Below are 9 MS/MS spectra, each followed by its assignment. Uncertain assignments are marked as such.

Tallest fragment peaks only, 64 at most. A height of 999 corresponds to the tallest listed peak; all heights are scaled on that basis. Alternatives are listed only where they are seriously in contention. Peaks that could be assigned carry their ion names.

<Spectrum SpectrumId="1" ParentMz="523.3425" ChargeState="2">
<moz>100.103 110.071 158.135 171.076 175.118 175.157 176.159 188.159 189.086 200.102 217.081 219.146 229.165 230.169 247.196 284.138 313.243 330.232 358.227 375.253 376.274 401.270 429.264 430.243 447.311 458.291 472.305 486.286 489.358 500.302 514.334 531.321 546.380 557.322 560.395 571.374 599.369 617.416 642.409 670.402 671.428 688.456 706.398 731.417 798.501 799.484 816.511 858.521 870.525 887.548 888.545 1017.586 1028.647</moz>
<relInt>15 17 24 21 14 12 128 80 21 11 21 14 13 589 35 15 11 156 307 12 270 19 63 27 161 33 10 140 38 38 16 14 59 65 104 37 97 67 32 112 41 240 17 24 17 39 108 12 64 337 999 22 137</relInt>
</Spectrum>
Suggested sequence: no reliable match

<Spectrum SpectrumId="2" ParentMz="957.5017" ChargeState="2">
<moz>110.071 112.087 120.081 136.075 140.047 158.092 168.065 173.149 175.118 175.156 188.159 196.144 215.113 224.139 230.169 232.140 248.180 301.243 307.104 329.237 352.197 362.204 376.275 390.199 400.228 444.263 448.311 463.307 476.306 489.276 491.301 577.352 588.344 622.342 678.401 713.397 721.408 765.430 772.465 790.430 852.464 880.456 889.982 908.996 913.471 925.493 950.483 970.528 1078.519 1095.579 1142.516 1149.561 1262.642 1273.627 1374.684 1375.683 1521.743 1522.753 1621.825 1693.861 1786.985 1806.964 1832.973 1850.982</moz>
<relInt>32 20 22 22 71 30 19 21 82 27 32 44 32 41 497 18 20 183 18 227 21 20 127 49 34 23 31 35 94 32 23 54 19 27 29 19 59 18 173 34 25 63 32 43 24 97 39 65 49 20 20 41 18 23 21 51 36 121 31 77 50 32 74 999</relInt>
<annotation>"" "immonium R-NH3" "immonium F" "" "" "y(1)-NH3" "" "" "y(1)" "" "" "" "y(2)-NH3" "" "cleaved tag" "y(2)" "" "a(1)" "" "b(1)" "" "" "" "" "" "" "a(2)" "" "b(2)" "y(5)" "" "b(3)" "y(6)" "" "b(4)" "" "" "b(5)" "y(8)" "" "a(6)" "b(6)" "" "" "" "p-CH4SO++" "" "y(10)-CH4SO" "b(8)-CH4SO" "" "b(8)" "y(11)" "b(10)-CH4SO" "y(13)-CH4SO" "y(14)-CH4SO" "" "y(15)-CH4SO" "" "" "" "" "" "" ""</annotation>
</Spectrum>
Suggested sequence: [TMT6plex]-VFTTSDM[Oxidation]DALVGSLGR, probability 90%
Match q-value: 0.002 | Organism: Nematostella vectensis

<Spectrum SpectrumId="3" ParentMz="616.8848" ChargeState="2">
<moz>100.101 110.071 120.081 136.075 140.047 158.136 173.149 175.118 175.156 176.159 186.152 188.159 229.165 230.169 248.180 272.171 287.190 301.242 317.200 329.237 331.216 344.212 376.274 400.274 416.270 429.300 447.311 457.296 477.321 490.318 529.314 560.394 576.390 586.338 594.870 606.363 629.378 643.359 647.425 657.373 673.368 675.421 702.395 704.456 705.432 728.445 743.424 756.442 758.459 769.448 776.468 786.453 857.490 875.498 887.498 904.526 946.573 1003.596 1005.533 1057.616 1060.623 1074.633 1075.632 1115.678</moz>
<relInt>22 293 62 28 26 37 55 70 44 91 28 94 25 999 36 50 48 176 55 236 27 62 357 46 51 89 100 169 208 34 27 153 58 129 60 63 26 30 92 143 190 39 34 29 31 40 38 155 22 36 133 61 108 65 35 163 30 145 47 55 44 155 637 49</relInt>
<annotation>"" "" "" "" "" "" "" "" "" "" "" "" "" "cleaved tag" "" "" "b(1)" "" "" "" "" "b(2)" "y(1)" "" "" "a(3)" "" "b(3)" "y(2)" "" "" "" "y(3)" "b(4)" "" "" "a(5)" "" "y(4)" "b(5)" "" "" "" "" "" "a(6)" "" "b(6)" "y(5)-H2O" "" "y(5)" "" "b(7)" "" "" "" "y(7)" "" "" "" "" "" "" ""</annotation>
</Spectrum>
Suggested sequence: [TMT6plex]-GGIEAVTK[TMT6plex], probability 95%
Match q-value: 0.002 | Organism: Nematostella vectensis

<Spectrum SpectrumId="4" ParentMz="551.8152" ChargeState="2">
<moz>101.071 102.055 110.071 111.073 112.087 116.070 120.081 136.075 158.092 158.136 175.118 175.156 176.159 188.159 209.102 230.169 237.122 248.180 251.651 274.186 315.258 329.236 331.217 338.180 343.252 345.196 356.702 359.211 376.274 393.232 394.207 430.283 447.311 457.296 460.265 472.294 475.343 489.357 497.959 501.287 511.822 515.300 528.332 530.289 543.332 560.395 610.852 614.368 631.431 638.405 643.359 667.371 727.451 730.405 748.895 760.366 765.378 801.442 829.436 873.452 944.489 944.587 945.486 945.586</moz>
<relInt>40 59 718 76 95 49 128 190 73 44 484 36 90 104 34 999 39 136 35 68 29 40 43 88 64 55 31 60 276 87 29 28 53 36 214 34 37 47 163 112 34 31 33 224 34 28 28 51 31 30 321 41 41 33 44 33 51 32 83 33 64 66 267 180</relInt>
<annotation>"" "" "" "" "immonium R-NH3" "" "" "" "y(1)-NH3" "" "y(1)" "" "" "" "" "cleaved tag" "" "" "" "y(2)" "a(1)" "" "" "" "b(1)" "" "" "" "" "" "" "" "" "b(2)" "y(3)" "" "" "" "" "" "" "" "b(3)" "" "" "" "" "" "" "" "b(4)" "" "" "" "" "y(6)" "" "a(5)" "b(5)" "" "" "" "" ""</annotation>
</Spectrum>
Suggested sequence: [TMT6plex]-LNADWVR, probability 85%
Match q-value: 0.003 | Organism: Nematostella vectensis

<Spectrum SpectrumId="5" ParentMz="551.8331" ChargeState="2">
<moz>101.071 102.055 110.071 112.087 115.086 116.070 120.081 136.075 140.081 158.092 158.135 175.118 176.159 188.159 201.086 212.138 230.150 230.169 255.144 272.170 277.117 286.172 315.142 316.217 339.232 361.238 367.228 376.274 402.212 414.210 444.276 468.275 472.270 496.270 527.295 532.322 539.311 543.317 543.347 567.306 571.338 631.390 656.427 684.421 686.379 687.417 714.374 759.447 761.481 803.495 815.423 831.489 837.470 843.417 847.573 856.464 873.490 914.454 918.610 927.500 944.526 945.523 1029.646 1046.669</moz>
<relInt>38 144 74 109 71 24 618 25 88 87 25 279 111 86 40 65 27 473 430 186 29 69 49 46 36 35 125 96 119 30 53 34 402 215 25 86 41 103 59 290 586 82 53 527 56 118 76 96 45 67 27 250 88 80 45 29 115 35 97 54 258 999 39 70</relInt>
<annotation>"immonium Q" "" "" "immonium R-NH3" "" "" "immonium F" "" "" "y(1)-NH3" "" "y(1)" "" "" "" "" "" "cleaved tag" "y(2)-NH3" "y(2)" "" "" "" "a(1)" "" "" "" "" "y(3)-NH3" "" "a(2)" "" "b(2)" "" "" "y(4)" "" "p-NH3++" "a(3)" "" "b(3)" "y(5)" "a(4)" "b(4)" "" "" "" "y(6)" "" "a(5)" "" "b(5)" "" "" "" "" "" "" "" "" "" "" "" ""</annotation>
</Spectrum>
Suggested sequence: [TMT6plex]-NQVIFPR, probability 90%
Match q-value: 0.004 | Organism: Nematostella vectensis

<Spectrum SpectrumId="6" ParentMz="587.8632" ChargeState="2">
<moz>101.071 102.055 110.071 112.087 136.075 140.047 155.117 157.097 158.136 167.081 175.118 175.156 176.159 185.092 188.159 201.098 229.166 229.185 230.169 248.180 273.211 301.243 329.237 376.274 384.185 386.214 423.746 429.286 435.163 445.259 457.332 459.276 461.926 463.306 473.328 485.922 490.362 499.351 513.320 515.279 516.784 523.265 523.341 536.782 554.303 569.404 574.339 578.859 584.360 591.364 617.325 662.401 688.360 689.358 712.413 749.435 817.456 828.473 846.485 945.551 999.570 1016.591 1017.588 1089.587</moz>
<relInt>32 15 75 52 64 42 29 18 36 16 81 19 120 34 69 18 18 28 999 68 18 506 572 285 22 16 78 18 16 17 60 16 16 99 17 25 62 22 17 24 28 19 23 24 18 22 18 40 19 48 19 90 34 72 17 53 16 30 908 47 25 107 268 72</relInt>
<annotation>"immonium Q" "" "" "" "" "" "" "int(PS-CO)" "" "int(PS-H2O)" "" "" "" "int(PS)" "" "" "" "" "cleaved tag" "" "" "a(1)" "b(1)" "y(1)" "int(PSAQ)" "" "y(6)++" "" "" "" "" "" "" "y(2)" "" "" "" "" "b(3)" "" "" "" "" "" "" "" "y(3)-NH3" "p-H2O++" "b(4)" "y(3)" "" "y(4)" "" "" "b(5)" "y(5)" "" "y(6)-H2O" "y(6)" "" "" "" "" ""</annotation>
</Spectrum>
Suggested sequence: [TMT6plex]-VPSAQSK[TMT6plex], probability 95%
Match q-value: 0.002 | Organism: Nematostella vectensis

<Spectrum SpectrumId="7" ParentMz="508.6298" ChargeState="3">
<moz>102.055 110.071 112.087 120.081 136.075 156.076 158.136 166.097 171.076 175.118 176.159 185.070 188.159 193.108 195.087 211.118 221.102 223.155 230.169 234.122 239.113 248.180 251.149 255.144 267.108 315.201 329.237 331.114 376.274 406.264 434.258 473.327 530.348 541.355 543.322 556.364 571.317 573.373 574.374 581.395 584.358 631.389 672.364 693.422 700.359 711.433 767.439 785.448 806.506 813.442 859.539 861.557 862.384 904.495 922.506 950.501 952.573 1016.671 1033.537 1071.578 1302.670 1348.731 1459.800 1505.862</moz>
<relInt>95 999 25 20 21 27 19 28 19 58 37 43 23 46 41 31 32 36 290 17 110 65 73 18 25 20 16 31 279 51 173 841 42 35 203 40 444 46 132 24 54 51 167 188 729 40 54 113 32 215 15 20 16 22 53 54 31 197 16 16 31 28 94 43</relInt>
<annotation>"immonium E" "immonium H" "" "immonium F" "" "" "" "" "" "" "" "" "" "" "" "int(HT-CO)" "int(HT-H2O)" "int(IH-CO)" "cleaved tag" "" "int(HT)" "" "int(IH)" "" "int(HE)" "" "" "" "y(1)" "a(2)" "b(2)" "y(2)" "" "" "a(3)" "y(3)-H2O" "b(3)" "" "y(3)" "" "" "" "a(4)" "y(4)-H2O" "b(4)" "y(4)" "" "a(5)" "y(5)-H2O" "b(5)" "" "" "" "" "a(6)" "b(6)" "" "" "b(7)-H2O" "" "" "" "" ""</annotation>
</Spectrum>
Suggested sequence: [TMT6plex]-GFHEIHTPK[TMT6plex], probability 98%
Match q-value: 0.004 | Organism: Nematostella vectensis

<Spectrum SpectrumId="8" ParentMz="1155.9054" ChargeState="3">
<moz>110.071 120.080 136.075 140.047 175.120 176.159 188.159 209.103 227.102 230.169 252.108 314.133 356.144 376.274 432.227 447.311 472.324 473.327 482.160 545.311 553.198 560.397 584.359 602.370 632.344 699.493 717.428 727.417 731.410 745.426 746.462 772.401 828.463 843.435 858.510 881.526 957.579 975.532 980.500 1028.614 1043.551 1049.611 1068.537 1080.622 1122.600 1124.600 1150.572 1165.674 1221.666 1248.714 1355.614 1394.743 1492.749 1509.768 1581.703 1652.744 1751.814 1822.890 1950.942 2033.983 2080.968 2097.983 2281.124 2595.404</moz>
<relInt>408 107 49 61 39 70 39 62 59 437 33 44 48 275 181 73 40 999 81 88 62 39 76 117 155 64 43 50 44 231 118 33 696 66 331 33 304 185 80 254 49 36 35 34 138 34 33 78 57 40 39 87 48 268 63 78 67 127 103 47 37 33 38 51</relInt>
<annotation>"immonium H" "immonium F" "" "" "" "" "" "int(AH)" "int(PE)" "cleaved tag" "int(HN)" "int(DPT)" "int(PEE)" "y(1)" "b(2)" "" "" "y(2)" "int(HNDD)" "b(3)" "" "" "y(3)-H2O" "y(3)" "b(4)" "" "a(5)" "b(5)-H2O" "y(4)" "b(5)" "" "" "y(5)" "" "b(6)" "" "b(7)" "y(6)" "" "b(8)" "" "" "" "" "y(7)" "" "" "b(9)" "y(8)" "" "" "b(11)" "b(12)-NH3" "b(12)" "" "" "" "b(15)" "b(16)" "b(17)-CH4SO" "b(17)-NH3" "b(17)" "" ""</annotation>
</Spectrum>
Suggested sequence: [TMT6plex]-SDLSILVAHNDDPTDQM[Oxidation]FVFFPEEPK[TMT6plex], probability 90%
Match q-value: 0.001 | Organism: Nematostella vectensis

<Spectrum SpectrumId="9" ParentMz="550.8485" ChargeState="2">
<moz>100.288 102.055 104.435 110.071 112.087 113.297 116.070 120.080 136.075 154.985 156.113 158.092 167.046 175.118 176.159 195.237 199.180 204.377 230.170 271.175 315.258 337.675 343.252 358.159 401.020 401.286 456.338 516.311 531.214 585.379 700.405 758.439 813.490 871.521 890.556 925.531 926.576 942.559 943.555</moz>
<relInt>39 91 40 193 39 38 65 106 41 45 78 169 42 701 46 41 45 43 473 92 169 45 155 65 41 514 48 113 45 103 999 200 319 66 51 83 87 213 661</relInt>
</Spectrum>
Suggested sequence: unidentified

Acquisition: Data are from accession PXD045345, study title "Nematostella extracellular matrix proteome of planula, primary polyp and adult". Sample species: Nematostella vectensis. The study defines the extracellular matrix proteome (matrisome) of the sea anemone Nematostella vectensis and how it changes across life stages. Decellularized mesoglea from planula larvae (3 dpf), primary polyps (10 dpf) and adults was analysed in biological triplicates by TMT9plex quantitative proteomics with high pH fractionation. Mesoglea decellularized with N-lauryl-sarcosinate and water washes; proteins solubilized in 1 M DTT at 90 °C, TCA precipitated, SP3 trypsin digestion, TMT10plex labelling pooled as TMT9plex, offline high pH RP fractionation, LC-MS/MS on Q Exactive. Protein digestion was performed with trypsin. Which instrument? Q Exactive.